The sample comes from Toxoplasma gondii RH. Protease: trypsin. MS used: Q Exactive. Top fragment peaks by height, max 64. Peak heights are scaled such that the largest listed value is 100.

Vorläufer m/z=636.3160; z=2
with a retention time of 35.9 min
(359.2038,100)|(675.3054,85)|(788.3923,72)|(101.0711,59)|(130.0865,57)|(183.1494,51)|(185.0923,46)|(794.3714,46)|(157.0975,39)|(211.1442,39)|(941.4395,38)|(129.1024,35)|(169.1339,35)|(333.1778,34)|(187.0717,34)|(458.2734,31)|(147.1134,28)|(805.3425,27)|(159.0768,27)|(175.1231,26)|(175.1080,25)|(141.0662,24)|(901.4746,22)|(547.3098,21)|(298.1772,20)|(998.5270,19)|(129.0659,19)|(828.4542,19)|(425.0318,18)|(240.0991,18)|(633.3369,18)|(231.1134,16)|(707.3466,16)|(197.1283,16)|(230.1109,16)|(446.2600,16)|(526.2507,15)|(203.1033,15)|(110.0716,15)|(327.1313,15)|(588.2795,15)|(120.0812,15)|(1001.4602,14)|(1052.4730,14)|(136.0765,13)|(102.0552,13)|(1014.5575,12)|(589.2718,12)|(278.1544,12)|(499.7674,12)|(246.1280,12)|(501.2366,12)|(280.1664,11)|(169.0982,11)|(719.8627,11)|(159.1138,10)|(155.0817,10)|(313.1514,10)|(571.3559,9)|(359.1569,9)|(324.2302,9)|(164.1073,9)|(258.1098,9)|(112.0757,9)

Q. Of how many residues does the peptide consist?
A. 12 residues.

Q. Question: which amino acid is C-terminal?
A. Arginine, written R.

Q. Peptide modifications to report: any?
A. No, none to report.

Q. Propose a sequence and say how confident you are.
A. GESPLLSNDPSR
Certainty: secure

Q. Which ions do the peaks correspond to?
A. 359.2038 [y3]; 588.2795 [y5]; 675.3054 [y6]; 788.3923 [y7]; 901.4746 [y8]; 998.5270 [y9]; 499.7674 [y9++]; 187.0717 [b2]; 159.0768 [a2]; 280.1664 [int SPL-H2O]; 298.1772 [int SPL]; 324.2302 [int PLL]; 327.1313 [int NDP]; 102.0552 [Imm-E]

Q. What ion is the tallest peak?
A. m/z 359.2038 corresponds to y3, i.e. the last 3 residues (PSR), charge 1+.

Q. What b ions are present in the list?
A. b2.